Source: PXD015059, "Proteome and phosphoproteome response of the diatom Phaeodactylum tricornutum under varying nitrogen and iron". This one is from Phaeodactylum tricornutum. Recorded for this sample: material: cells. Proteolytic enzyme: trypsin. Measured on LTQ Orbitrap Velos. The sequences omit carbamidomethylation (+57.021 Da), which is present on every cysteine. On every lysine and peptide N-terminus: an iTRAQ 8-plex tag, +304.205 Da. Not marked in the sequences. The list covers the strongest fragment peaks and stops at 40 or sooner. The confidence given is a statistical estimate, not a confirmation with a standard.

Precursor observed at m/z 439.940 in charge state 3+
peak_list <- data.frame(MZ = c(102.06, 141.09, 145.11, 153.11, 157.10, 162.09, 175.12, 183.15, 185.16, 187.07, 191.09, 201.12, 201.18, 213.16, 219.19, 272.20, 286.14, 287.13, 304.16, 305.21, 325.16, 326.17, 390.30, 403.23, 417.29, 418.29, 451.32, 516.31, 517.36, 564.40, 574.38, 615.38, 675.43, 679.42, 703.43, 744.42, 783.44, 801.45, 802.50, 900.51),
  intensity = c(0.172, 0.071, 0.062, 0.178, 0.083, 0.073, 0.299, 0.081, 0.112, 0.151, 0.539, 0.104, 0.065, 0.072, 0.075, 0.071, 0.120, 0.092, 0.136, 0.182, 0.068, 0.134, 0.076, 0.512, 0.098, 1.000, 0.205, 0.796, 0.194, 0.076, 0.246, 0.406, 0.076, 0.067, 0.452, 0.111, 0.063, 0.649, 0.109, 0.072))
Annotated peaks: 102.06 [immonium E], 157.10 [internal VG], 175.12 [y1], 185.16 [internal VL-CO], 187.07 [internal GE], 213.16 [internal VL], 286.14 [internal VGE], 287.13 [y2-NH3], 304.16 [y2], 390.30 [a1], 403.23 [y3], 418.29 [b1], 516.31 [y4], 517.36 [b2], 574.38 [b3], 615.38 [y5], 675.43 [a4], 703.43 [b4], 744.42 [y6], 783.44 [y7-H2O], 801.45 [y7], 802.50 [b5], 900.51 [y8]
Suggested sequence: LVGEVLVER
Assignment confidence: 99%
Calculated mass: 1316.7971 Da
Cleavages seen: 8 of 8
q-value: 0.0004
From protein: Prefoldin subunit (PTTT1_LOCUS40338, A0A8J9SBL3)
Residues: 61-69
Species: Phaeodactylum tricornutum
Residues whose order the peaks leave open: none